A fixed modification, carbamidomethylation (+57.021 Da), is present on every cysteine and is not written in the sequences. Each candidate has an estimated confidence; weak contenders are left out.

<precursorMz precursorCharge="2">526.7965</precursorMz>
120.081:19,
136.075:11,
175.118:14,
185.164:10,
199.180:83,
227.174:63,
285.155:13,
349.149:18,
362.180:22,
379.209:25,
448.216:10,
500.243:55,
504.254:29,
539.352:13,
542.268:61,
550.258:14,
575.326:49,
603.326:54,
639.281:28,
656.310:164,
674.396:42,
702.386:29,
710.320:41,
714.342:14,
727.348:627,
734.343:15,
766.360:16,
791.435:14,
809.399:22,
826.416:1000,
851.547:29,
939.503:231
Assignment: ILVANYFGR, confident
Formula: C50H77N13O12 | Calculated mass: 1051.5815 Da | Intensity explained: 88% | Backbone bonds with an ion: 7 of 8 | Residues whose order the peaks leave open: F7-G8
Annotation: 826.416 -> y7 | 727.348 -> y6 | 939.503 -> y8 | 656.310 -> y5 | 199.180 -> a2 | 227.174 -> b2 | 542.268 -> y4 | 674.396 -> b6 | 710.320 -> y6-NH3 | 639.281 -> y5-NH3 | 379.209 -> y3 | 362.180 -> y3-NH3 | 809.399 -> y7-NH3 | 120.081 -> imm F | 349.149 -> int ANY | 175.118 -> y1 | 285.155 -> int VAN | 136.075 -> imm Y | 448.216 -> int VANY

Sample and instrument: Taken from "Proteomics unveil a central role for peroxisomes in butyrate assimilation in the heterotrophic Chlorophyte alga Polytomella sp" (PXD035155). The sample was prepared from Polytomella sp. SAG 198.80. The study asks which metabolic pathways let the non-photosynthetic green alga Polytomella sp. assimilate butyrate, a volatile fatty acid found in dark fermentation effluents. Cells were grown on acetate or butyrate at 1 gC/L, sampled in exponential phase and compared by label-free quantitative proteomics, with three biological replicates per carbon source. Sample conditions: strain: SAG 198.80; material: cells; medium: HBP medium with butyrate (1 gC/L); time: exponential growth phase. The proteins had been digested by trypsin. Mass spectrometer: Q Exactive HF.